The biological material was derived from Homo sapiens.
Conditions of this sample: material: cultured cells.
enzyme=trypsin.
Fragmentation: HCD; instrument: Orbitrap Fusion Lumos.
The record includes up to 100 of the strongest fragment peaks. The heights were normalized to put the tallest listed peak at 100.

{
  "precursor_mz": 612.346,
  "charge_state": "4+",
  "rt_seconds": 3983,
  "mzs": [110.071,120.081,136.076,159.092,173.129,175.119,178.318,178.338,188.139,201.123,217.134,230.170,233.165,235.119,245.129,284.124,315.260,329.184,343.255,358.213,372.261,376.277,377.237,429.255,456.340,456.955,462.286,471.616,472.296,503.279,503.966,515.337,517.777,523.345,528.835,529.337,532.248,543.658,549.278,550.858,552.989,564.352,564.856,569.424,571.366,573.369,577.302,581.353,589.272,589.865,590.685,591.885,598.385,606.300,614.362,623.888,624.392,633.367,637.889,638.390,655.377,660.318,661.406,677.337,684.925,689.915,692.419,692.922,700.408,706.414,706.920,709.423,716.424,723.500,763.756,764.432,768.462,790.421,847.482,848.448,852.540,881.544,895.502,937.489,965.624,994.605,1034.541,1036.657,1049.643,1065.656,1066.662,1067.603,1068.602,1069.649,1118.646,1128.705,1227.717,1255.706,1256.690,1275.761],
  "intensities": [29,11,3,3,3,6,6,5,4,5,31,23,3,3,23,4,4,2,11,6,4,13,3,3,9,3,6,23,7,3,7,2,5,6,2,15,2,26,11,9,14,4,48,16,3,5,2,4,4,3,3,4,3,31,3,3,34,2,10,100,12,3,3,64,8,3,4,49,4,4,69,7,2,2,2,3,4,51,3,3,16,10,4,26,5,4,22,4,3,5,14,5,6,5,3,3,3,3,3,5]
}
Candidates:
* (+229.16)-LEVEK(+229.16)AFHPFIAGPYNR, confident
Mods: a TMT 6/10/11-plex tag on the N-terminus and a TMT 6/10/11-plex tag on K5; Elemental formula: C110[13C]8H178N26[15N]2O28; Theoretical neutral mass: 2445.3574 Da; Share of listed intensity explained: 62%; Source protein: Vigilin (HDLBP, Q00341); Organism: Homo sapiens; Neutral mass: 2445.355 Da; Order not shown by the fragments: P14-N16
Fragment annotation:
m/z 175.119: y1+
m/z 549.278: y4+
m/z 606.300: y5+
m/z 677.337: y6+
m/z 790.421: y7+
m/z 937.489: y8+
m/z 1034.541: y9+
m/z 517.777: y9++
m/z 343.255: b1+
m/z 472.296: b2+
m/z 571.366: b3+
m/z 700.408: b4+
m/z 529.337: b5++
m/z 1128.705: b6+
m/z 564.856: b6++
m/z 1275.761: b7+
m/z 638.390: b7++
m/z 706.920: b8++
m/z 471.616: b8+++
m/z 503.966: b9+++
m/z 552.989: b10+++
m/z 590.685: b11+++
m/z 614.362: b12+++
m/z 633.367: b13+++
m/z 532.248: y4-NH3+
m/z 589.272: y5-NH3+
m/z 315.260: a1+
m/z 217.134: internal PF-CO
m/z 235.119: internal HP
m/z 245.129: internal PF
m/z 358.213: internal PFI
m/z 110.071: immonium H
m/z 120.081: immonium F
m/z 136.076: immonium Y
m/z 230.170: intact tag